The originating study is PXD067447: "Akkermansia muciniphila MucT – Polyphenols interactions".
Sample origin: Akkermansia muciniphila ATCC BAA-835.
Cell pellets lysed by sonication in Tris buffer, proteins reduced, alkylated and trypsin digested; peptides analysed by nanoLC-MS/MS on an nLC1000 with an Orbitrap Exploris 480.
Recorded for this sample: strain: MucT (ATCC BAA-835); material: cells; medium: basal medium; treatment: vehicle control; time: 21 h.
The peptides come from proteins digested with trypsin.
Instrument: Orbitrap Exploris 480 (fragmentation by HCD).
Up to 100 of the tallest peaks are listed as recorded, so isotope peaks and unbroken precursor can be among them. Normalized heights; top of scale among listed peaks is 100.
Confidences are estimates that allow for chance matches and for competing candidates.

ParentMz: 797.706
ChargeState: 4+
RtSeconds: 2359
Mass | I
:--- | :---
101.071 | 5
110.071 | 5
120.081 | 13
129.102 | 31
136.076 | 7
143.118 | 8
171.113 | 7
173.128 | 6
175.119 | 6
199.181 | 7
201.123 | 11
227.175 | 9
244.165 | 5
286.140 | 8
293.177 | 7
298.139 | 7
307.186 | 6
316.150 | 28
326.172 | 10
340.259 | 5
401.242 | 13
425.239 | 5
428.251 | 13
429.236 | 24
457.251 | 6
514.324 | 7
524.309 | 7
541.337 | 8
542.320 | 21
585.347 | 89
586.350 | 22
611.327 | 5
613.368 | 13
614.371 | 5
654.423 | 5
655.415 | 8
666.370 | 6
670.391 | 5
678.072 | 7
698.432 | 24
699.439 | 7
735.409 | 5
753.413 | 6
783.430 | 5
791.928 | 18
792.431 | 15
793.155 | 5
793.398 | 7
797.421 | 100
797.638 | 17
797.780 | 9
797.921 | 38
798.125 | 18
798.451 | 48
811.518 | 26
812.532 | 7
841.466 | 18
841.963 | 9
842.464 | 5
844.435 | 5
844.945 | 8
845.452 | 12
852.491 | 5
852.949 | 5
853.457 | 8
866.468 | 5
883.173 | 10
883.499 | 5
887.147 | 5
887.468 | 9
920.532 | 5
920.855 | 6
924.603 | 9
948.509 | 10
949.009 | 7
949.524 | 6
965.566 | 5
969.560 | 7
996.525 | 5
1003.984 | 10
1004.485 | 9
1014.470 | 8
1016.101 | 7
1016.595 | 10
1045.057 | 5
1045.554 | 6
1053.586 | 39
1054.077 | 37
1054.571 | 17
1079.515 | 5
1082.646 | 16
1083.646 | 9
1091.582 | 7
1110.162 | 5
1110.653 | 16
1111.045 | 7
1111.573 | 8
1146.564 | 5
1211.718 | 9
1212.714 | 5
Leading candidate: LSDILLGEKIPLDVVNEQTGEIIIPANRK, probability 99%
Modifications: none | Elemental formula: C142H243N37O45 | Protein match: DNA-directed RNA polymerase subunit beta (rpoB, B2UQY2) | Protein's organism: Akkermansia muciniphila | Neutral mass: 3186.795 Da
Ions assigned: 101.07 is imm(Q), 129.10 is y1-H2O, 143.12 is internal LG-CO, 171.11 is internal LG, 173.13 is a2, 199.18 is internal IL-CO, 201.12 is b2, 227.18 is internal IL, 293.18 is y5²⁺, 298.14 is b3-H2O, 316.15 is b3, 326.17 is internal PLD, 340.26 is internal ILL, 401.24 is a4, 425.24 is internal PLDV, 428.25 is internal LGEK, 429.24 is b4, 514.32 is a5, 524.31 is b5-H2O, 542.32 is b5, 585.35 is y5, 586.35 is y5 M+1, 655.42 is b6, 670.39 is y12²⁺, 698.43 is y6, 699.44 is y6 M+1, 783.43 is y14-NH3²⁺, 791.93 is y14²⁺, 792.43 is y14²⁺ M+1, 811.52 is y7, 841.47 is b8, 842.46 is b8 M+1, 920.53 is y25³⁺, 924.60 is y8, 948.51 is y17²⁺, 949.01 is y17²⁺ M+1, 969.56 is b9, 996.53 is y18-NH3²⁺, 1045.06 is y19-NH3²⁺, 1045.55 is y19-NH3²⁺ M+1, 1053.59 is y19²⁺, 1082.65 is b10, 1083.65 is b10 M+1, 1110.65 is y10, 1211.72 is y11, 1212.71 is y11 M+1